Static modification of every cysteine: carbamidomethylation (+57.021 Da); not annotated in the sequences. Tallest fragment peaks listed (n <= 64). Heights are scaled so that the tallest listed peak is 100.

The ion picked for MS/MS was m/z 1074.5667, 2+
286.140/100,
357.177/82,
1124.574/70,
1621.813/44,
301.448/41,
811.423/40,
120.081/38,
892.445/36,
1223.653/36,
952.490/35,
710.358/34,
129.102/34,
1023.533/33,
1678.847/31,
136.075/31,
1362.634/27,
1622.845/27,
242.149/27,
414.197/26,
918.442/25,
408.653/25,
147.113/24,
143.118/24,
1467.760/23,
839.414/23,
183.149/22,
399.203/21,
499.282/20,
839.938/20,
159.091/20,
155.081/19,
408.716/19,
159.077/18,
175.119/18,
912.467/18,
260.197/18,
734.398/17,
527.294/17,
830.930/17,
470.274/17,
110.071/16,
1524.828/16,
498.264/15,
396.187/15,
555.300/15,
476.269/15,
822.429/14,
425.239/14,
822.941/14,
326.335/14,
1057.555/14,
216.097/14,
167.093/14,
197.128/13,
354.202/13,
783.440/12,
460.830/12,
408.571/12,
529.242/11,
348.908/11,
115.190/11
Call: DGLALGPGPFVTALEYATDIK, firm
Theoretical neutral mass: 2147.1150 Da
Explained intensity: 53%
Backbone bonds with an ion: 14 of 20
Precursor neutral mass: 2147.119 Da
Order taken from the database: D1-L3, P7-G8, P9-F10, Y16-A17, T18-D19
Fragment matches:
Imm-F 120.081
y1-H2O 129.102
Imm-Y 136.075
y1 147.113
internal-GP 155.081
internal-GLA 242.149
y2 260.197
b3 286.140
b4 357.177
internal-PGPF 399.203
y4 476.269
y6 710.358
y13^2 734.398
y15^2 811.423
y16-H2O^2 830.930
y7 839.414
y16^2 839.938
y8 952.490
y9 1023.533
y10 1124.574
y11 1223.653
y13 1467.760
y16 1678.847

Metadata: Sample: Equus caballus. Embryo samples concentrated on 10K Amicon filters, short SDS-PAGE, in-gel reduction, alkylation, LysC and trypsin digestion; nano-LC on a 50 cm C18 EasySpray column coupled to a Q Exactive HF-X, data-dependent acquisition, MaxQuant analysis. The sample: material: embryo (conceptus). Digested with trypsin. Peptide fragmentation: HCD.